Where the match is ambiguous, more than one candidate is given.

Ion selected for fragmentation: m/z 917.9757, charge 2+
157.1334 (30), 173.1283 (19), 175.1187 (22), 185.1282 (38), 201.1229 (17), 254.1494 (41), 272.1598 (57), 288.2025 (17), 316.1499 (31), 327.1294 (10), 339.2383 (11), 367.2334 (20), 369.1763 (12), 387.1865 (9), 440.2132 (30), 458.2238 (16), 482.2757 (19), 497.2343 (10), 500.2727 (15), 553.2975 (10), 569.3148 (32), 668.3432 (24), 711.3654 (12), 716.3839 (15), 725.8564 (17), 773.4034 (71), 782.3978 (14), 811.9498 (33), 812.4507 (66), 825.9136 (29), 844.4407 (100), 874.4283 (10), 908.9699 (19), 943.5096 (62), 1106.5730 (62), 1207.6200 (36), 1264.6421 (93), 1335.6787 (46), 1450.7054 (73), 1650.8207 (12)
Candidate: ALSIDAGTYVAGFSH(+57.02)LR
P(correct): 75%
Next best: none of these, probability 25%
Measured neutral mass: 1833.937 Da
Fragment matches:
157.1334 30 a2
173.1283 19 internal-LS-CO
175.1187 22 y1
185.1282 38 b2
201.1229 17 internal-LS
254.1494 41 b3-H2O
272.1598 57 b3
288.2025 17 y2
316.1499 31 internal-SID
327.1294 10 ?
339.2383 11 ?
367.2334 20 b4-H2O
369.1763 12 ?
387.1865 9 internal-SIDA
440.2132 30 ?
458.2238 16 ?
482.2757 19 ?
497.2343 10 ?
500.2727 15 b5
553.2975 10 b6-H2O
569.3148 32 y4
668.3432 24 y12 2+
711.3654 12 b8-H2O
716.3839 15 y5
725.8564 17 y13 2+
773.4034 71 y6
782.3978 14 y14 2+
811.9498 33 ?
812.4507 66 ?
825.9136 29 y15 2+
844.4407 100 y7
874.4283 10 b9-H2O
908.9699 19 p-H2O 2+
943.5096 62 y8
1106.5730 62 y9
1207.6200 36 y10
1264.6421 93 y11
1335.6787 46 y12
1450.7054 73 y13
1650.8207 12 y15

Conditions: The sample: organism: Synechococcus; treatment: cyanophage infection. Protein digestion was performed with trypsin. Setup: Q Exactive, HCD.